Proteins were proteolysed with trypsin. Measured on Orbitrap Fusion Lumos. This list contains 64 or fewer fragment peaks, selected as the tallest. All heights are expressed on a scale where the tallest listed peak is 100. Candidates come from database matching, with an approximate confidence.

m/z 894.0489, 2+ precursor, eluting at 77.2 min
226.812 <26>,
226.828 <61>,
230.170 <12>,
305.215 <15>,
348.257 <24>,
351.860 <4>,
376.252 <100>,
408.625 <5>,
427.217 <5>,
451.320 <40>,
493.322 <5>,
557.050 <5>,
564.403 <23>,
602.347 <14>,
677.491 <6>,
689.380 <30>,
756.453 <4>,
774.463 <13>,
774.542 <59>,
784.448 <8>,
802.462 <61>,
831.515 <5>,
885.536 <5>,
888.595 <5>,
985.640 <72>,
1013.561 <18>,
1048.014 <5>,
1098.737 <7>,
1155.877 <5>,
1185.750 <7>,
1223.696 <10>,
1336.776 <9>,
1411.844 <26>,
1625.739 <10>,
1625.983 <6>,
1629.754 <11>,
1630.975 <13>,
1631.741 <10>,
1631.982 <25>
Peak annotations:
m/z 451.320: y1 +K(+304.21)
m/z 564.403: y2 +L
m/z 677.491: y3 +L
m/z 774.542: y4 +P
m/z 888.595: y5 +N
m/z 985.640: y6 +P
m/z 493.322: y6(2+)
m/z 1185.750: y8 +SL
m/z 1411.844: y10 +PE
m/z 376.252: b1 +(+304.21)-A
m/z 602.347: b3 +PE
m/z 689.380: b4 +S
m/z 802.462: b5 +L
m/z 1013.561: b7 +PN
m/z 1223.696: b9 +PL
m/z 1336.776: b10 +L
m/z 784.448: b5-H2O
m/z 348.257: a1
m/z 774.463: a5
m/z 885.536: p-NH3(2+)
m/z 427.217: PESL internal
m/z 305.215: whole tag
Putative IDs:
* (+304.21)-APESLPNPLLK(+304.21) (confidence 0.99)
Mods: a TMTpro tag on the N-terminus and a TMTpro tag on K11
Precursor mass error: -1.0 ppm
Share of listed intensity explained: 72%
Measured neutral mass: 1786.083 Da
Order not fixed by the main ion series: P2-E3